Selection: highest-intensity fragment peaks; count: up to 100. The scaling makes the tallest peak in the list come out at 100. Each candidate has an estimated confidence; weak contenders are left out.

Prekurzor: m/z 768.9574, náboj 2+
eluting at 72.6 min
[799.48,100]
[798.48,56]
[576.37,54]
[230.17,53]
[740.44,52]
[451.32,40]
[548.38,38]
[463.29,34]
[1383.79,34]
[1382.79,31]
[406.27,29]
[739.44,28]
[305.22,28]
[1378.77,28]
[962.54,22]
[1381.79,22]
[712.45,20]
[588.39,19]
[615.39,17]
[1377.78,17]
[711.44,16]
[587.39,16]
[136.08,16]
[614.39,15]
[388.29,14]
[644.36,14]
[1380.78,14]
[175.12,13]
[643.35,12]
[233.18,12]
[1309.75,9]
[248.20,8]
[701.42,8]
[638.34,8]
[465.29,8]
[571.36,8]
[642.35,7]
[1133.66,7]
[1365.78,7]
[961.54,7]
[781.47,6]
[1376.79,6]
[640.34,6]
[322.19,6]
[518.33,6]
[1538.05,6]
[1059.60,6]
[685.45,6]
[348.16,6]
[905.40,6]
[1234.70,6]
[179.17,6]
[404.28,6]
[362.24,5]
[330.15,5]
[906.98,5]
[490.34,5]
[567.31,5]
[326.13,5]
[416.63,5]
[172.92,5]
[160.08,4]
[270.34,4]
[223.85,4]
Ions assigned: y4 798.48, b3 576.37, y1 451.32, a3 548.38, b2 463.29, b1 406.27, b4 739.44, cleaved tag 305.22, a4 711.44, Y immonium 136.08, y2 614.39, y3 701.42, y5 961.54, int YPS 348.16, int YPS-H2O 330.15
Putative IDs: {"[TMTpro]-TGLYPSYK[TMTpro]": "confident, 99%"}
PTMs: a TMTpro tag on the N-terminus and a TMTpro tag on K8
Chemical formula: C60[13C]14H115N11[15N]4O19
Intensity explained: 36%
Bond coverage: 7 of 7
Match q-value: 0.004
Source protein: Alpha-(1,6)-fucosyltransferase (Fut8, Q9WTS2)
Position in protein: 550-557
Neutral mass: 1535.900 Da

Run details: Sample origin: Mus musculus. The study examines how protein solubility changes in mouse neocortex during aging, profiling the insoluble proteome (insolubilome) as a readout of proteostasis. Neocortex tissue fractions from mice of different ages were labelled with 18-plex TMT, pooled and fractionated, so every run contains all conditions. Recorded for this sample: run type: fraction series; material: neocortex; fraction: basic pH fraction 20. Protease used: trypsin. Which instrument and fragmentation? Orbitrap Exploris 480 and HCD.